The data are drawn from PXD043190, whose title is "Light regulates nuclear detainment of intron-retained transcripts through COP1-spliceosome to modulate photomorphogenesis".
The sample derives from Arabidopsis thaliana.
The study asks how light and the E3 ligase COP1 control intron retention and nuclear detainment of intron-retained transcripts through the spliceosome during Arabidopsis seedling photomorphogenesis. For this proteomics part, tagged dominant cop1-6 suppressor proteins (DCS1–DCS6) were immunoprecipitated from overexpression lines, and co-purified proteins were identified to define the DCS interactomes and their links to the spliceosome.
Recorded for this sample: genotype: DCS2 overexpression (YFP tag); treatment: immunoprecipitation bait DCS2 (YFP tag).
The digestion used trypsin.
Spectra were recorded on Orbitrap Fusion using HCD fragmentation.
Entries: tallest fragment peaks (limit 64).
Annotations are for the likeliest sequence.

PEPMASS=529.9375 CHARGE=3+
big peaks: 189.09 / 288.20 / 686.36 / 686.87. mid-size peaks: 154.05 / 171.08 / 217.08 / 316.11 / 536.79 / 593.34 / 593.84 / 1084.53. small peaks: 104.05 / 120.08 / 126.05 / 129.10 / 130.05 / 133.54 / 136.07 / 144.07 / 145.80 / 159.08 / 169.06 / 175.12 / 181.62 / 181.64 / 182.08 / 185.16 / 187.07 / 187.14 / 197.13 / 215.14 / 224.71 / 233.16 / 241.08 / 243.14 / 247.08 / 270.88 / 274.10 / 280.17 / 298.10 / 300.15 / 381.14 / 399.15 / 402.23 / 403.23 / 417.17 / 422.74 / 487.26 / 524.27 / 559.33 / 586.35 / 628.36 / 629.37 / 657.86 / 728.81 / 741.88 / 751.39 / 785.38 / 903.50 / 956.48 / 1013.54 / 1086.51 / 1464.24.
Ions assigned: 175.12 is y_1 +R, 288.20 is y_2 +L, 403.23 is y_3 +D, 559.33 is y_4 +R, 280.17 is y_4^2, 422.74 is y_7^2 +AVD, 487.26 is y_8^2 +E, 536.79 is y_9^2 +V, 593.34 is y_10^2 +L, 657.86 is y_11^2 +E, 686.36 is y_12^2 +G, 217.08 is b_2 +SE, 274.10 is b_3 +G, 956.48 is y_8-NH3, 741.88 is y_13-H2O^2, 189.09 is a_2, 524.27 is p-NH3^3, 159.08 is int(EG-CO), 169.06 is int(EG-H2O), 187.07 is int(EG), 298.10 is int(EGE-H2O), 300.15 is int(GEL), 316.11 is int(EGE), 593.84 is y_10^2 iso1, 686.87 is y_12^2 iso1
ID: SEGELVEAVDRDLR - 99%
Molecular formula: C65H110N20O26
Precursor error: +0.4 ppm
Share of listed intensity explained: 62%
Neutral mass: 1586.791 Da
Residues the ladder does not order: S1-E2, A8-D10